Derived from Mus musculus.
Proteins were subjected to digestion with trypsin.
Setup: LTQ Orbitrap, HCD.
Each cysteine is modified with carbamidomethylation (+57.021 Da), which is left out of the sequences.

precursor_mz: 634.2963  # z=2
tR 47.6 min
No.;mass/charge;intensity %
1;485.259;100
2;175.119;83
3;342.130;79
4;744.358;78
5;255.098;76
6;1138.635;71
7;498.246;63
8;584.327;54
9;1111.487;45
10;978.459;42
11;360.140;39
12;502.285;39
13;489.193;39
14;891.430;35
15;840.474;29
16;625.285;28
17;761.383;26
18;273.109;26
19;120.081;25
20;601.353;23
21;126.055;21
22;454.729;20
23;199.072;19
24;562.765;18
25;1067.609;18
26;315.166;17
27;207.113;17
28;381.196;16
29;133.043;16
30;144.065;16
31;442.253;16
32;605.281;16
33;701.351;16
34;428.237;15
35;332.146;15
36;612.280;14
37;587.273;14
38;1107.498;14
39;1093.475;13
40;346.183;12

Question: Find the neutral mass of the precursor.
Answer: Taking the proton mass 1.00728 off the m/z and then multiplying by 2 gives 1266.578 Da.

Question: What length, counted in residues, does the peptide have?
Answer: The peptide is 11 residues long.

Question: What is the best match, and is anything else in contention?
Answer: (ac)-TESFCVGGGRR
Probability: 99%

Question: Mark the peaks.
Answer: 120.081 [immonium F], 133.043 [immonium C(cam)], 144.065 [b1], 175.119 [y1], 255.098 [b2-H2O], 273.109 [b2], 332.146 [a3], 342.130 [b3-H2O], 360.140 [b3], 381.196 [y7^2], 428.237 [y4-NH3], 454.729 [y8^2], 485.259 [y5-NH3], 489.193 [b4-H2O], 498.246 [y9^2], 502.285 [y5], 562.765 [y10^2], 584.327 [y6-NH3], 601.353 [y6], 625.285 [precursor-H2O^2], 744.358 [y7-NH3], 761.383 [y7], 891.430 [y8-NH3], 978.459 [y9-NH3], 1093.475 [b10], 1107.498 [y10-NH3]

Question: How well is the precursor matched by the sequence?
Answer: Theory gives m/z 634.2960; the error is then +0.4 ppm.

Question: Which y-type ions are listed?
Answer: y1, y5, y6, y7, y8, y9 and y10.

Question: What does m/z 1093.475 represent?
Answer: m/z 1093.475 is due to b10, that is, the first 10 residues (TESFCVGGGR), charge 1+.

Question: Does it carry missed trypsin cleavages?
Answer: Yes, 1: after R10.